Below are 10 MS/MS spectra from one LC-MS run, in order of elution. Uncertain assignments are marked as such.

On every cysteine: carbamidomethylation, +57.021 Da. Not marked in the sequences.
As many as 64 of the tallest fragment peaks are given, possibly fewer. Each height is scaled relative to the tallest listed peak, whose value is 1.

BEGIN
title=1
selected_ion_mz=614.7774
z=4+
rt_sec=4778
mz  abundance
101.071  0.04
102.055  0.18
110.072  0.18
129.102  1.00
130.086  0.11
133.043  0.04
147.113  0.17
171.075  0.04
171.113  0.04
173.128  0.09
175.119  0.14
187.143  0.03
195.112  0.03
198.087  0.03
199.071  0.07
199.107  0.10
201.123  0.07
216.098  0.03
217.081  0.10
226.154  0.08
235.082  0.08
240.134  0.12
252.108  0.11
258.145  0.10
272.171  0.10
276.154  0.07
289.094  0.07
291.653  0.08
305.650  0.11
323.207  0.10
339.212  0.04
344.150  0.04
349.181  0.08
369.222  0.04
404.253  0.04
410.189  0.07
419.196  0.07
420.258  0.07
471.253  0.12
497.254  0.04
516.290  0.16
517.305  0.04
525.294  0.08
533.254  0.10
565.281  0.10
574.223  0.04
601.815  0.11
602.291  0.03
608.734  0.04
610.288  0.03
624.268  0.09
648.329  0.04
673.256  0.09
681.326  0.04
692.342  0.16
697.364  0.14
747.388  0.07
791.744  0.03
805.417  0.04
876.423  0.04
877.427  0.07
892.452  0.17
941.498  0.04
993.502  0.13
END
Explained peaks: [(101.071, "Imm-Q"), (102.055, "Imm-E"), (110.072, "Imm-H"), (129.102, "y1-H2O"), (130.086, "y1-NH3"), (133.043, "Imm-C(cam)"), (147.113, "y1"), (199.107, "b2-NH3"), (258.145, "y2-H2O"), (276.154, "y2"), (305.650, "b6++"), (404.253, "y3"), (419.196, "b9-H3PO4++"), (497.254, "y8++"), (574.223, "b11++"), (608.734, "b12-H2O++"), (610.288, "b6"), (673.256, "b13-H2O++"), (681.326, "b7"), (692.342, "y5"), (805.417, "y6"), (892.452, "y7"), (993.502, "y8")]
Suggested sequence: KSEAGHASS[+79.9663]PDSEVTSLCQKEK selected as M+1
ID confidence: likely
Other possibilities: KSEAGHAS[+79.9663]SPDSEVTSLCQKEK selected as M+1 [unlikely]
Protein: Zinc finger CCHC domain-containing protein 8 (ZCCHC8, Q6NZY4)

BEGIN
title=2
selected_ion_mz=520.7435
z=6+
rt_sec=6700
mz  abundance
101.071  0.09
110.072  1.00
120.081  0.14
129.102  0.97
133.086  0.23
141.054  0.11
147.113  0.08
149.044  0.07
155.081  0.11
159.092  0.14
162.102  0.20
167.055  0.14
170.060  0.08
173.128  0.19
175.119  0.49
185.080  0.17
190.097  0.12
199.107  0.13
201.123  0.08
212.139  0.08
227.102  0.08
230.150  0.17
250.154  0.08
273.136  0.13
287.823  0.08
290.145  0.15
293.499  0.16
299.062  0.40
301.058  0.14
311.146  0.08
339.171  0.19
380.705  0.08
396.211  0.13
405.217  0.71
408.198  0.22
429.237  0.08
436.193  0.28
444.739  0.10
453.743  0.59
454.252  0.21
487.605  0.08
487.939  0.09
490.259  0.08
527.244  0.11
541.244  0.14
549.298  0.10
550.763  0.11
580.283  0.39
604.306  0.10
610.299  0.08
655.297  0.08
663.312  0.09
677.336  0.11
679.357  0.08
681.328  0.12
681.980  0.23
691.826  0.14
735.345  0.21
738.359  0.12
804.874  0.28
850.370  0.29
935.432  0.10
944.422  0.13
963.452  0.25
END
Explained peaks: [(110.072, "Imm-H"), (155.081, "int PG"), (173.128, "int SL-CO"), (175.119, "y1"), (199.107, "int TP"), (201.123, "int SL"), (212.139, "b2-H2O"), (227.102, "int PE"), (230.150, "b2"), (290.145, "y2"), (405.217, "b8-H3PO4++"), (436.193, "int PGSGH"), (453.743, "b9-H3PO4++"), (490.259, "y4"), (550.763, "y9++"), (604.306, "y5"), (663.312, "y12++"), (681.980, "y20+++"), (691.826, "y13++"), (735.345, "y6"), (804.874, "y15++"), (850.370, "y7"), (963.452, "y8")]
Suggested sequence: KTPEGRAS[+79.9663]PAPGSGHPEGPGAHLDMNSLDR selected as M+1
ID confidence: probable
Other possibilities: n/a
Theoretical neutral mass: 3117.4088 Da
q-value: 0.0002
Protein: Mitochondrial import receptor subunit TOM70 (TOMM70, O94826)
Residues whose order the peaks leave open: K1-T2, P3-A10, P11-H15, P16-E17, P19-A21, S27-L28

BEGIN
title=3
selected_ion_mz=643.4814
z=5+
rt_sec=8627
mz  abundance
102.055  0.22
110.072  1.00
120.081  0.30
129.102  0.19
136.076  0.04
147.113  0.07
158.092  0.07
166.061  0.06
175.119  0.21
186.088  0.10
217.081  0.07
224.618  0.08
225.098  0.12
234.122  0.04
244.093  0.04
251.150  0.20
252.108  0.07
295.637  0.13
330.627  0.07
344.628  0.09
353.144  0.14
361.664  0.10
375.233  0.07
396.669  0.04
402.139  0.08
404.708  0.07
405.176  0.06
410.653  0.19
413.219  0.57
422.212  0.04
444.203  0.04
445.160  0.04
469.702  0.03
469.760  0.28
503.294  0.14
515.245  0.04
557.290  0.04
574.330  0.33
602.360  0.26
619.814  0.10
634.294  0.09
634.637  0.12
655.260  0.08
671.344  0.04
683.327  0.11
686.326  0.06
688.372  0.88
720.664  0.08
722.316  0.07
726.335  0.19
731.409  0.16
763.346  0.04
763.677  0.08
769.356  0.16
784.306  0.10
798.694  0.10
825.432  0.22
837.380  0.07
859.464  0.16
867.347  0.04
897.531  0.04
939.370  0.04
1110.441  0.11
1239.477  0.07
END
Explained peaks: [(102.055, "Imm-E"), (110.072, "Imm-H"), (120.081, "Imm-F"), (158.092, "y1-NH3"), (175.119, "y1"), (186.088, "int AN"), (217.081, "b3++"), (225.098, "int HS"), (244.093, "int GAD"), (251.150, "int LH"), (252.108, "int HN"), (344.628, "b6-NH3++"), (353.144, "b6++"), (361.664, "b7-H3PO4++"), (402.139, "b7-NH3++"), (404.708, "y7-NH3++"), (405.176, "b8-H3PO4++"), (410.653, "b7++"), (413.219, "y7++"), (422.212, "b4-H3PO4"), (445.160, "b8-H2O++"), (469.702, "b9-H3PO4++"), (469.760, "y8++"), (503.294, "y4"), (574.330, "y5"), (619.814, "y12++"), (634.294, "y17+++"), (671.344, "y6-NH3"), (683.327, "y18+++"), (688.372, "y6"), (722.316, "b7-H3PO4"), (726.335, "y19+++"), (769.356, "y20+++"), (825.432, "y7")]
Suggested sequence: KS[+79.9663]HSANDSEEFFREDDGGADLHNATNLR selected as M+1
ID confidence: possible
Other possibilities: KSHS[+79.9663]ANDSEEFFREDDGGADLHNATNLR selected as M+1 [possible]
Protein: Uncharacterized protein KIAA0930 (KIAA0930, Q6ICG6)

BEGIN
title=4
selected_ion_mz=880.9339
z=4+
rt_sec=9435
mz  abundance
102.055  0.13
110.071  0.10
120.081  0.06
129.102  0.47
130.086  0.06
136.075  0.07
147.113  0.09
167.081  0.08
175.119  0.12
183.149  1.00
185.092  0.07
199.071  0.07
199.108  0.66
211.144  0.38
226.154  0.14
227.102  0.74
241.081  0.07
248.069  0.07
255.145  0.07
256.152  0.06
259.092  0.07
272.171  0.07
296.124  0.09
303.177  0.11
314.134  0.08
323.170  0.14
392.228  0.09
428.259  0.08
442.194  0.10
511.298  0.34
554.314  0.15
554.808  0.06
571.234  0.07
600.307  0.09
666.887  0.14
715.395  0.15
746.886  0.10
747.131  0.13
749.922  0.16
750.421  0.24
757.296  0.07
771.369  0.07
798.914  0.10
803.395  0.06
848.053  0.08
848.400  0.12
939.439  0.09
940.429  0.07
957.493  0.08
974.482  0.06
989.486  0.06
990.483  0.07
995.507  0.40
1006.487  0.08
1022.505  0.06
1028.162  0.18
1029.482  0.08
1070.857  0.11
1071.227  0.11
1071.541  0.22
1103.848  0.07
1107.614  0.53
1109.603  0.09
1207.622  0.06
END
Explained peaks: [(102.055, "Imm-E"), (175.119, "y1"), (183.149, "a2"), (211.144, "b2"), (255.145, "y2-NH3"), (256.152, "y5++"), (272.171, "y2"), (296.124, "int EPS-H2O"), (314.134, "int EPS"), (442.194, "int PSEQ"), (511.298, "y5"), (554.314, "y11++"), (571.234, "int PSEQE"), (666.887, "y13++"), (749.922, "y15-H3PO4++"), (750.421, "y15-H3PO4++ iso1"), (798.914, "y15++"), (1006.487, "y19++"), (1028.162, "y29+++"), (1107.614, "y11")]
Suggested sequence: PLPEPSEQEGESVKASQEPS[+79.9663]PKPGTEVIPAAPR selected as M+2
ID confidence: probable
Other possibilities: n/a
Theoretical neutral mass: 3517.6978 Da
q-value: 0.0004
Protein: FLYWCH family member 2 (FLYWCH2, Q96CP2)
Residues whose order the peaks leave open: P1-L2, P3-E4, P5-K14, A15-E18, P19-S20, P21-K22, P23-I28, P29-A31

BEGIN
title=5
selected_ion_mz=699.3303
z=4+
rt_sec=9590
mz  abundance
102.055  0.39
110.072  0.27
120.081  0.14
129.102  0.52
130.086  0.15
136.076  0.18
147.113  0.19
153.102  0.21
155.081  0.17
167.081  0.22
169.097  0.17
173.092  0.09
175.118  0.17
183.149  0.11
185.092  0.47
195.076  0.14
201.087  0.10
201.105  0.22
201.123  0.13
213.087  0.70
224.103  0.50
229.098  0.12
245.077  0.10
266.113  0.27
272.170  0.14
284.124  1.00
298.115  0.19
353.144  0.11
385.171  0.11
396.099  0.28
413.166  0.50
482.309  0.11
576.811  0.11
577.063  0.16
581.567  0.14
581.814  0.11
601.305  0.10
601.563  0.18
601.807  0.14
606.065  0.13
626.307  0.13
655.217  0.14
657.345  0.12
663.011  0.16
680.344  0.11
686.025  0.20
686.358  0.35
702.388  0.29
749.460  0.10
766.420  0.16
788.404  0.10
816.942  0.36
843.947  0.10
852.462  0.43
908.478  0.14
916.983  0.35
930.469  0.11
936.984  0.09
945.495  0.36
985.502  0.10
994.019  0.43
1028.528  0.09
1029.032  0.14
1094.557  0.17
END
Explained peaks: [(102.055, "Imm-E"), (129.102, "y1-H2O"), (130.086, "y1-NH3"), (136.076, "Imm-Y"), (147.113, "y1"), (155.081, "int PG"), (169.097, "int PA"), (173.092, "int AT"), (185.092, "a2"), (195.076, "b2-H2O"), (201.087, "int AQ[+0.9840]"), (201.105, "int PM-CO"), (213.087, "b2"), (229.098, "int PM"), (266.113, "b3-H2O"), (284.124, "b3"), (385.171, "a4"), (396.099, "int PMS[+79.9663]"), (413.166, "b4"), (663.011, "y19+++"), (702.388, "y13++"), (749.460, "y6"), (766.420, "y14++"), (816.942, "y15++"), (843.947, "y16-NH3++"), (852.462, "y16++"), (916.983, "y17++"), (936.984, "y18-NH3++"), (945.495, "y18++"), (985.502, "y19-NH3++"), (994.019, "y19++"), (1028.528, "y20-H3PO4++"), (1029.032, "y20-H3PO4++ iso1")]
Suggested sequence: DPAQ[+0.9840]PMS[+79.9663]PGEATQSGARPADRYGLLK
ID confidence: possible
Other possibilities: DPAQPMS[+79.9663]PGEATQSGARPADRYGLLK selected as M+1 [unlikely]
Protein: Myb-binding protein 1A (MYBBP1A, Q9BQG0)

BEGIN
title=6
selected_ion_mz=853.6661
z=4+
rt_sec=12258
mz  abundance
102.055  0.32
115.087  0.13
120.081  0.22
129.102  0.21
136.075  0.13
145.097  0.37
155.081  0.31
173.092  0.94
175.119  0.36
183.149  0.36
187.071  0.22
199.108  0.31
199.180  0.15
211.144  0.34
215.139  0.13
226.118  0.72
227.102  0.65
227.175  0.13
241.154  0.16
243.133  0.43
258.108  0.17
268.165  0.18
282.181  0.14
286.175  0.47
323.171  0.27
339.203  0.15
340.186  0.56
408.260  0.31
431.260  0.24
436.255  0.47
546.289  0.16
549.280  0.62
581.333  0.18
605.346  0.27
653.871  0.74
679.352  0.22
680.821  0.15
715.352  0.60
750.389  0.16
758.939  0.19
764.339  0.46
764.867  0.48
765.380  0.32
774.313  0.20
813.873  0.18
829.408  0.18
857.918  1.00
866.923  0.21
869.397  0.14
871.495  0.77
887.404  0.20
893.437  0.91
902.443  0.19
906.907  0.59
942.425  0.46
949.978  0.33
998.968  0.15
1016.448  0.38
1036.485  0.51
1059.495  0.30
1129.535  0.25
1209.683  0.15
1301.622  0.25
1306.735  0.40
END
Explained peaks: [(102.055, "Imm-E"), (120.081, "Imm-F"), (145.097, "a2"), (155.081, "b2-H2O"), (173.092, "b2"), (175.119, "y1"), (183.149, "int LP-CO"), (187.071, "int GE"), (199.108, "int PT"), (199.180, "int LL-CO"), (211.144, "int LP"), (215.139, "int EL-CO"), (226.118, "int PGA"), (227.175, "int LL"), (243.133, "int EL"), (258.108, "int AGE"), (268.165, "b3-H2O"), (282.181, "int ALP"), (286.175, "b3"), (549.280, "y5"), (764.339, "y14++"), (813.873, "y15++"), (829.408, "y16-H3PO4++"), (857.918, "y17-H3PO4++"), (869.397, "y16-H2O++"), (893.437, "y18-H3PO4++"), (906.907, "y17++"), (942.425, "y18++"), (949.978, "y19-H3PO4++"), (998.968, "y19++"), (1036.485, "y10"), (1059.495, "b12"), (1301.622, "b14")]
Suggested sequence: TALPTSGSSAGELELLAGEVPARS[+79.9663]PGAFDMSGVR selected as M+1
ID confidence: probable
Other possibilities: n/a
Theoretical neutral mass: 3409.6225 Da
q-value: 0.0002
Protein: Epsin-1 (EPN1, Q9Y6I3)
Residues whose order the peaks leave open: T1-A2, P4-E12, L13-E14, G18-E19, P21-S24, P25-D29, M30-V33

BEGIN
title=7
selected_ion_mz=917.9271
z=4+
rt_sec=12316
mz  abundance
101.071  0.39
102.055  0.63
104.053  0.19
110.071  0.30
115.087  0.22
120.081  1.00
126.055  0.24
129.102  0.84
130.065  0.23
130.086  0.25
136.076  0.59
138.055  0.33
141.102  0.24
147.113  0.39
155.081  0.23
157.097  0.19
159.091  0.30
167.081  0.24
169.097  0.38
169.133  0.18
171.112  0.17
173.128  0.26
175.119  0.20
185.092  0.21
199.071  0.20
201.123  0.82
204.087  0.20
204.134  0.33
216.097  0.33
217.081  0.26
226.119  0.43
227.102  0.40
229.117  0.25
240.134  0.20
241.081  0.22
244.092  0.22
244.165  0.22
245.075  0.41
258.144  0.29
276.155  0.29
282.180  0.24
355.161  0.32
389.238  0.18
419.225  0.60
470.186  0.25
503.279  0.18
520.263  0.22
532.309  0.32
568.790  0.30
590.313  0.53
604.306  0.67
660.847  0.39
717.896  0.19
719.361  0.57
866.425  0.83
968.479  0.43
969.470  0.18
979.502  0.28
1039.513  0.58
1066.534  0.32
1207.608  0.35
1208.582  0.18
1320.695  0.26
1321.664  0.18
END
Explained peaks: [(101.071, "Imm-Q"), (102.055, "Imm-E"), (120.081, "Imm-F"), (129.102, "y1-H2O"), (130.086, "y1-NH3"), (147.113, "y1"), (204.134, "y2"), (258.144, "y5-NH3++"), (419.225, "y4"), (532.309, "y5")]
Suggested sequence: KFQDLSEGS[+79.9663]SISQLSFAEDISADEDDQILSQGK selected as M+1
ID confidence: unlikely
Other possibilities: KFQDLSEGSS[+79.9663]ISQLSFAEDISADEDDQILSQGK selected as M+1 [unlikely]; KFQDLSEGSSIS[+79.9663]QLSFAEDISADEDDQILSQGK selected as M+1 [unlikely]; KFQDLS[+79.9663]EGSSISQLSFAEDISADEDDQILSQGK selected as M+1 [unlikely]

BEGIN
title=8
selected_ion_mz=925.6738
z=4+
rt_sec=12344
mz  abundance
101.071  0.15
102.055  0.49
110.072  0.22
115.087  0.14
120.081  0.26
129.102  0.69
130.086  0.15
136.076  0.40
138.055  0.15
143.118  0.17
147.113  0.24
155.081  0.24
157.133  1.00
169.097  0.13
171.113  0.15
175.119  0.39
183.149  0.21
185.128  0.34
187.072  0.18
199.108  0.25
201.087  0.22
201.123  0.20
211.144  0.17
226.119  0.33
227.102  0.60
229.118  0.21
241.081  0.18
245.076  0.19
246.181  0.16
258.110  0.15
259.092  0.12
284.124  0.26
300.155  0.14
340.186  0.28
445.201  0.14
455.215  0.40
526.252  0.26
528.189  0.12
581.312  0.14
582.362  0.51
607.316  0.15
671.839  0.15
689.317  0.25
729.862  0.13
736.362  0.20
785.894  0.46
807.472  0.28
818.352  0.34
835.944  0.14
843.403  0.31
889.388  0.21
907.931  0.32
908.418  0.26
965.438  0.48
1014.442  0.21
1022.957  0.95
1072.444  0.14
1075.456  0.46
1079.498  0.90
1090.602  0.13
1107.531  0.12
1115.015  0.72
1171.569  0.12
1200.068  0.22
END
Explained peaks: [(101.071, "Imm-Q"), (102.055, "Imm-E"), (136.076, "Imm-Y"), (157.133, "a2"), (175.119, "y1"), (185.128, "b2"), (258.110, "int AEG"), (300.155, "int LDA"), (340.186, "int IPE"), (455.215, "int PELD"), (526.252, "int PELDA"), (607.316, "y11-H3PO4++"), (671.839, "y12-H3PO4++"), (689.317, "int PELDAY"), (736.362, "y13-H3PO4++"), (785.894, "y14-H3PO4++"), (843.403, "y15-H3PO4++"), (907.931, "y16-H3PO4++"), (965.438, "y17-H3PO4++"), (1014.442, "y17++"), (1022.957, "y18-H3PO4++"), (1079.498, "y19-H3PO4++"), (1115.015, "y20-H3PO4++"), (1171.569, "y21-H3PO4++"), (1200.068, "y22-H3PO4++")]
Suggested sequence: AIPELDAYEAEGLALDDEDVEELT[+79.9663]ASQREAAER selected as M+1
ID confidence: possible
Other possibilities: AIPELDAYEAEGLALDDEDVEELTAS[+79.9663]QREAAER selected as M+1 [unlikely]
Protein: DNA replication licensing factor MCM2 (MCM2, P49736)

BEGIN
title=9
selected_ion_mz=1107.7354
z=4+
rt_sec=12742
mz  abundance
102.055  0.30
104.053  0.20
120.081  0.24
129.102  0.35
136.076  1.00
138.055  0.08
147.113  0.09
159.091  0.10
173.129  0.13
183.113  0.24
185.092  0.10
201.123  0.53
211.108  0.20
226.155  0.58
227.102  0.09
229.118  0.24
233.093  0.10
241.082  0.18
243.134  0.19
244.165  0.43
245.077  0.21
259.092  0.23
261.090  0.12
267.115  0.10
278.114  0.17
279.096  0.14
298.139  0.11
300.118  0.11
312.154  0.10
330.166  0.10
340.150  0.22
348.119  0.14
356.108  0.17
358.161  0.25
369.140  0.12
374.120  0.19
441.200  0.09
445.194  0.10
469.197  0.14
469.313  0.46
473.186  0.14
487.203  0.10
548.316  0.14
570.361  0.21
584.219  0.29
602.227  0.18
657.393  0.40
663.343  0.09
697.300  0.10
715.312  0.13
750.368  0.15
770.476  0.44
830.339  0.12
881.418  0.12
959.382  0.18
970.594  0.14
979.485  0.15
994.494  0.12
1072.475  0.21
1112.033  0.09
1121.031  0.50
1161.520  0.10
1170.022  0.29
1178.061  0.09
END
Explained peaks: [(102.055, "a1"), (104.053, "Imm-M"), (129.102, "y1-H2O"), (136.076, "Imm-Y"), (147.113, "y1"), (185.092, "int PS"), (201.123, "a2"), (211.108, "b2-H2O"), (226.155, "y2-H2O"), (227.102, "int PE"), (229.118, "b2"), (233.093, "int EM-CO"), (241.082, "int EE-H2O"), (243.134, "int EL"), (244.165, "y2"), (245.077, "int ED"), (259.092, "int EE"), (261.090, "int EM"), (278.114, "int YN"), (279.096, "int YD"), (300.118, "int PSD"), (330.166, "a3"), (340.150, "b3-H2O"), (356.108, "int EED-H2O"), (358.161, "b3"), (374.120, "int EED"), (445.194, "int DSLE"), (469.197, "b4-H2O"), (469.313, "y4"), (473.186, "int VEED"), (487.203, "b4"), (570.361, "y5"), (584.219, "b5-H2O"), (602.227, "b5"), (657.393, "y6"), (697.300, "b6-H2O"), (715.312, "b6"), (770.476, "y7"), (830.339, "b7"), (959.382, "b8"), (970.594, "y9"), (1072.475, "b9"), (1121.031, "y21-H3PO4++"), (1170.022, "y21++"), (1178.061, "y22-H3PO4++")]
Suggested sequence: EVEEDLDELYDSLEMYNPSDS[+79.9663]GPEMEETESILSTPKPK selected as M+2
ID confidence: possible
Other possibilities: EVEEDLDELYDSLEMYNPS[+79.9663]DSGPEMEETESILSTPKPK selected as M+2 [unlikely]; EVEEDLDELYDSLEMYNPSDSGPEMEET[+79.9663]ESILSTPKPK selected as M+2 [unlikely]
Protein: Phosphofurin acidic cluster sorting protein 1 (PACS1, Q6VY07)

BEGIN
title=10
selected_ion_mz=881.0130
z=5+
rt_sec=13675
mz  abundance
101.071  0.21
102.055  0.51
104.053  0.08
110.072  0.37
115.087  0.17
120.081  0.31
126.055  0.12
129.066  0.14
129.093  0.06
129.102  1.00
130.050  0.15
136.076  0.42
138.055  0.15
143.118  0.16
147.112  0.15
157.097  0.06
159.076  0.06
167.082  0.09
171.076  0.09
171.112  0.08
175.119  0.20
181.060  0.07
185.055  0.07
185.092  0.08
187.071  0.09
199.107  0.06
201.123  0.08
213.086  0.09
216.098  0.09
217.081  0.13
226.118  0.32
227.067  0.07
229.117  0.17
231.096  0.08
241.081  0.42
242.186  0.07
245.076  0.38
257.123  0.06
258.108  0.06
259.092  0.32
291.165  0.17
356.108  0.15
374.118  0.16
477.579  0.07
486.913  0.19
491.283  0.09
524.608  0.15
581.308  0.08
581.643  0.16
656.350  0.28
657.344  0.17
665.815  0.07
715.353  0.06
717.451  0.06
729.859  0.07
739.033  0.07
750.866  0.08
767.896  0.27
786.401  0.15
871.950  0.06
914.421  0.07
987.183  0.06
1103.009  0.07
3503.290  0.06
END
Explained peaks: [(101.071, "Imm-Q"), (102.055, "Imm-E"), (110.072, "Imm-H"), (129.102, "y1-H2O"), (147.112, "y1"), (242.186, "b2"), (291.165, "y3"), (486.913, "b14+++"), (491.283, "y5"), (524.608, "b15+++"), (581.308, "b17+++"), (581.643, "b17+++ iso1"), (657.344, "b19+++"), (717.451, "y7"), (729.859, "b14++"), (786.401, "b15++")]
Suggested sequence: LKCGSGPVHISGQHLVAVEEDAES[+79.9663]EDEEEEDVKLLSISGK selected as M+1
ID confidence: possible
Other possibilities: LKCGSGPVHISGQ[+0.9840]HLVAVEEDAES[+79.9663]EDEEEEDVKLLSISGK [unlikely]; LKCGS[+79.9663]GPVHISGQHLVAVEEDAESEDEEEEDVKLLSISGK selected as M+1 [unlikely]

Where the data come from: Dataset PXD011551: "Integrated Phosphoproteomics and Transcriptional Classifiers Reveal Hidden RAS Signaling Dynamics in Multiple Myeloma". Taxonomy: Homo sapiens. The proteins had been digested by trypsin. Recorded with HCD fragmentation (instrument: Q Exactive Plus).